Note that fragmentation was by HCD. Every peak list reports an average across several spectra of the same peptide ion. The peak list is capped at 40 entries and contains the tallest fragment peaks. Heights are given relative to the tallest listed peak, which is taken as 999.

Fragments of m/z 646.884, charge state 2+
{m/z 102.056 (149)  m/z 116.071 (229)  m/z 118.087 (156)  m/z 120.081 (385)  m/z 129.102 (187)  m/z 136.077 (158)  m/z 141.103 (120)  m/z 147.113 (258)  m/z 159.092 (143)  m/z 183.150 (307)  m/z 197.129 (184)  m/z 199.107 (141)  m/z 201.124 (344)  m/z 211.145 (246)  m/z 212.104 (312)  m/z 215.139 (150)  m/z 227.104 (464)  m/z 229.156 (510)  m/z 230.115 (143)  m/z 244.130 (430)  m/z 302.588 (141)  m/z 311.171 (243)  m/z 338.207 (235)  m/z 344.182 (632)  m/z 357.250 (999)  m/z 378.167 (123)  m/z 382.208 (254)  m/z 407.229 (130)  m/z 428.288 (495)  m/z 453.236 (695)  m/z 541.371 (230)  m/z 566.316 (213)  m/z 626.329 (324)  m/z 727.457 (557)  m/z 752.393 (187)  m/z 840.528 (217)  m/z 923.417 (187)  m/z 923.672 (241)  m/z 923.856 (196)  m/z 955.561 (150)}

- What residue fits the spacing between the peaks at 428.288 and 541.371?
  Observed 113.083, residue mass 113.084, matched to leucine or isoleucine (L/I).

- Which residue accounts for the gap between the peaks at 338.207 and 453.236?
  A gap of 115.029 fits aspartate (D), residue mass 115.027.

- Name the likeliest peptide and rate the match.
  1) Q[-17.0265]ILDIWLAPLK 0.99

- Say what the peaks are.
  357.250 y3, 453.236 b4, 727.457 y6, 428.288 y4, 147.113 y1, 338.207 b3, 541.371 y5, 840.528 y7, 566.316 b5, 752.393 b6, 129.102 y1-H2O, 197.129 a2, 955.561 y8, 159.092 W immonium